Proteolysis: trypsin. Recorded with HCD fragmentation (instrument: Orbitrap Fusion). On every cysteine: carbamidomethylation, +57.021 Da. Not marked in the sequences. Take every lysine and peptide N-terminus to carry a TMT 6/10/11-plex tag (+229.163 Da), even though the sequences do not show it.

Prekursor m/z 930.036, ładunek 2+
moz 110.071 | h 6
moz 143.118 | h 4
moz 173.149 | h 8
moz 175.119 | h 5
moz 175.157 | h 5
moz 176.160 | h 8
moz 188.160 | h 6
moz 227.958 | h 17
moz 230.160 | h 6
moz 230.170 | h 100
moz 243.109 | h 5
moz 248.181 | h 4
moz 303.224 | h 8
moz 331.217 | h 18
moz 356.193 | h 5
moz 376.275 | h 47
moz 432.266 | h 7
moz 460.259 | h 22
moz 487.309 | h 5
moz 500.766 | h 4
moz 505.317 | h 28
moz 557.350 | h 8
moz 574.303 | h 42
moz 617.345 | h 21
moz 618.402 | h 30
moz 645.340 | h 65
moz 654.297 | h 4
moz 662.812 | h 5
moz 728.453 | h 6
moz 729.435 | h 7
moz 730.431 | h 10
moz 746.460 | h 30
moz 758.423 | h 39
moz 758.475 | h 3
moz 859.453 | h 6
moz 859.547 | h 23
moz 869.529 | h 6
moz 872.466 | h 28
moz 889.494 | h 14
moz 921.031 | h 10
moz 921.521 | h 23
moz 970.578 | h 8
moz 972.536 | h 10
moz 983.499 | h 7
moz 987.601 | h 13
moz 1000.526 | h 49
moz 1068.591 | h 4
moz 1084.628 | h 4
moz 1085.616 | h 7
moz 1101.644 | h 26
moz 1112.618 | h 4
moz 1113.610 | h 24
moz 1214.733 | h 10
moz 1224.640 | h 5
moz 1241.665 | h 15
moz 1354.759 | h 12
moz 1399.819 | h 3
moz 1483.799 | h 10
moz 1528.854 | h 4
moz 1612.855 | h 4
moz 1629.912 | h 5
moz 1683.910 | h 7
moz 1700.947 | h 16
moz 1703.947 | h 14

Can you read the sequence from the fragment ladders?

The precursor has m/z 930.036 and charge 2+, which gives a neutral mass of 1858.057 Da.

Series: y; read from: C-terminus; start: water plus a proton (19.018):
y1 376.275: +357.257 = K(+229.16)
y2 505.317: +129.042 = E
y3 618.402: +113.085 = L/I
y4 746.460: +128.058 = Q
y5 859.547: +113.087 = L/I
y6 987.601: +128.054 = Q
y7 1101.644: +114.043 = N
y8 1214.733: +113.089 = L/I
y10 1399.819: +185.086 = a gap (could be A + N, or G + Q, in either order)
y11 1528.854: +129.035 = E
From the final y ion to the whole peptide (MH+): 330.21 = T with the terminal +229.16

b fragments, read from the N-terminus, starting with one proton (1.007):
b1 331.217: +330.210 = T with the terminal +229.16
b2 460.259: +129.042 = E
b3 574.303: +114.044 = N
b4 645.340: +71.037 = A
b5 758.423: +113.083 = L/I
b6 872.466: +114.043 = N
b7 1000.526: +128.060 = Q
b8 1113.610: +113.084 = L/I
b9 1241.665: +128.055 = Q
b10 1354.759: +113.094 = L/I
b11 1483.799: +129.040 = E
Delta (MH+ - H2O - last b): 357.26 = K(+229.16)

The assignment is TENAINQIQLEK, and calculation gives its mass as 1858.057 Da. The mass differences alone cannot distinguish L from I.

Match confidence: near certain
Identified fragments:
* 230.170 = tag ion
* 645.340 = b4
* 1000.526 = b7
* 376.275 = y1
* 574.303 = b3
* 758.423 = b5
* 746.460 = y4
* 618.402 = y3
* 872.466 = b6
* 505.317 = y2
* 1101.644 = y7
* 1113.610 = b8
* 859.547 = y5
* 921.521 = precursor-NH3^2+
* 460.259 = b2
* 617.345 = a4
* 331.217 = b1
* 1241.665 = b9
* 987.601 = y6
* 1354.759 = b10
* 972.536 = a7
* 921.031 = precursor-H2O^2+
* 1483.799 = b11
* 730.431 = a5
* 1214.733 = y8
* 970.578 = y6-NH3
* 303.224 = a1
* 432.266 = a2
* 983.499 = b7-NH3
* 729.435 = y4-NH3
* 1085.616 = a8
* 728.453 = y4-H2O
* 487.309 = y2-H2O
* 243.109 = int. NQ
* 1224.640 = b9-NH3
* 356.193 = int. INQ
* 1084.628 = y7-NH3
* 1528.854 = y11
* 1399.819 = y10